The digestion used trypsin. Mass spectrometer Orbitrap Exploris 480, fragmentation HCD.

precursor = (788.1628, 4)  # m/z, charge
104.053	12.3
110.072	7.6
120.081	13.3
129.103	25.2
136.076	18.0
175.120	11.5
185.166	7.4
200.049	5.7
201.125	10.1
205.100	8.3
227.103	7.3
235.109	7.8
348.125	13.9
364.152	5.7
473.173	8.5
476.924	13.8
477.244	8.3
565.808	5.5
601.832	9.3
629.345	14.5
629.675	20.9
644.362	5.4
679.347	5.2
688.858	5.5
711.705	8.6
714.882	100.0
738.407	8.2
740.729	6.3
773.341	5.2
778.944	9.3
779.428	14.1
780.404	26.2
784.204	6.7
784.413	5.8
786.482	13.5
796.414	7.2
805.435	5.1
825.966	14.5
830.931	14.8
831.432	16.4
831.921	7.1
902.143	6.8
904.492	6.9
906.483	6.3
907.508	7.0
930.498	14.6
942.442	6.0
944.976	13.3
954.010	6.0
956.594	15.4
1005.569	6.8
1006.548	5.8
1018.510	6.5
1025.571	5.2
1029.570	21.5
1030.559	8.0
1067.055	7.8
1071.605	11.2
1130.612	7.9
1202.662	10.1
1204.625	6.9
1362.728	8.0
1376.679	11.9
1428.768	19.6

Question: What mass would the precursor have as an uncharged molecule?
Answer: Take the m/z, subtract 1.00728, multiply what remains by 4, and you get 3148.622 Da.

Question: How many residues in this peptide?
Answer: 28 residues long.

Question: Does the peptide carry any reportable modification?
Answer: No reportable modification.

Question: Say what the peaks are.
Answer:
  175.120 y1
  786.482 y7
  956.594 y9
  1071.605 y10
  1202.662 y11
  601.832 y11++
  1428.768 y13
  714.882 y13++
  476.924 y13+++
  780.404 y14++
  830.931 y15++
  944.976 y17++
  235.109 b2
  364.152 b3
  477.244 b4
  930.498 b8
  1029.570 b9
  1130.612 b10
  565.808 b10++
  1376.679 b12
  201.125 internal VT
  227.103 internal PE
  348.125 internal TMD
  473.173 internal PEMD
  104.053 Imm-M
  136.076 Imm-Y
  831.432 y15++ M+1

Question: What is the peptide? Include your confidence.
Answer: YAELKPDIVTMDITMPEMDGIEAVKAIR, probability 90%

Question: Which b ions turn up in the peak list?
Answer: b2, b3, b4, b8, b9, b10 and b12.

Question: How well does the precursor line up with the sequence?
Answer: Using the theoretical m/z of 788.1537, one obtains an error of +11.5 ppm.

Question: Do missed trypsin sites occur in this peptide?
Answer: Missed cleavages: 1; C-terminal to K25.

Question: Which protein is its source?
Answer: Stage 0 sporulation protein A homolog (SAMN02745219_01559, A0A1M6FV12, Desulfofundulus thermosubterraneus), residues 43 to 70.